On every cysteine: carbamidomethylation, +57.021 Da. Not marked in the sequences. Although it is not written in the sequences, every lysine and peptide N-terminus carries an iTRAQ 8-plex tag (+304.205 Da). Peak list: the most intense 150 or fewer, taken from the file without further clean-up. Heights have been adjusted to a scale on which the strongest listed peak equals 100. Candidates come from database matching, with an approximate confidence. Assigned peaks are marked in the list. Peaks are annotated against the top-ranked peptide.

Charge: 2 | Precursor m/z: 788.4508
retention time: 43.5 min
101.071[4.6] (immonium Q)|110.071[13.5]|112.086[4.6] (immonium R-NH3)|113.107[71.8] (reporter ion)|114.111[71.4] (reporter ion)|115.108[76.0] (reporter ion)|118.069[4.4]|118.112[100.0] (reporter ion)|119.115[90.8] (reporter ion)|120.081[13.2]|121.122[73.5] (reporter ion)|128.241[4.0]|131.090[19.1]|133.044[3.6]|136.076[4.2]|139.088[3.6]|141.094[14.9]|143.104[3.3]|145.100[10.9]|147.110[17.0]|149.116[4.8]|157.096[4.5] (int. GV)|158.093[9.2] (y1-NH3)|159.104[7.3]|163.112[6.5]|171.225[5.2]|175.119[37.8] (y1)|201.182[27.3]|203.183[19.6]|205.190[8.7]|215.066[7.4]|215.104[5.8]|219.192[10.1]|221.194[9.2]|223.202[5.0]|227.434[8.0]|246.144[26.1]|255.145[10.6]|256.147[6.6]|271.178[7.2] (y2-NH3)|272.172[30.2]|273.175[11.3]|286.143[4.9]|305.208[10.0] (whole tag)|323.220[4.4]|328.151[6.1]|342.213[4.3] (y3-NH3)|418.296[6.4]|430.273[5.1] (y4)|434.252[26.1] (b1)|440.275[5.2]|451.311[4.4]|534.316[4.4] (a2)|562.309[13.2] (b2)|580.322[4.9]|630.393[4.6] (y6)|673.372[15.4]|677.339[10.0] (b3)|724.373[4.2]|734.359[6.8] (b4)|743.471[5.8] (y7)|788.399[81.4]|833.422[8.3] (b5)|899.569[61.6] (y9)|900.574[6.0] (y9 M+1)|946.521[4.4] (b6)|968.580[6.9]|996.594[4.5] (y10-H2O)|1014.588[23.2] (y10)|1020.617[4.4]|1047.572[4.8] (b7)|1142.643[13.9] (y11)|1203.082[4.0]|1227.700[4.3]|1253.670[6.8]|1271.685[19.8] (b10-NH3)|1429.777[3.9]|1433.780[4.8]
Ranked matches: {"EQN[Deamidated]GVLTVAALR": "99%"}
Mods: deamidation on N3
Molecular formula: C61[13C]7H118N19[15N]O22
Calculated monoisotopic mass: 1574.8935 Da
Mass error: -4.1 ppm
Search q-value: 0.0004
Residues whose order the peaks leave open: A9-L11

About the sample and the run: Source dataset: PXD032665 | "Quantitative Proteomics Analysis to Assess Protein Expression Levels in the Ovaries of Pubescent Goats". Sample: Capra hircus. The sample: strain: Anhui white goat; material: ovary; itraq mix: prepubertal and pubertal ovaries. Cleaved with trypsin. Acquisition was done on Q Exactive HF.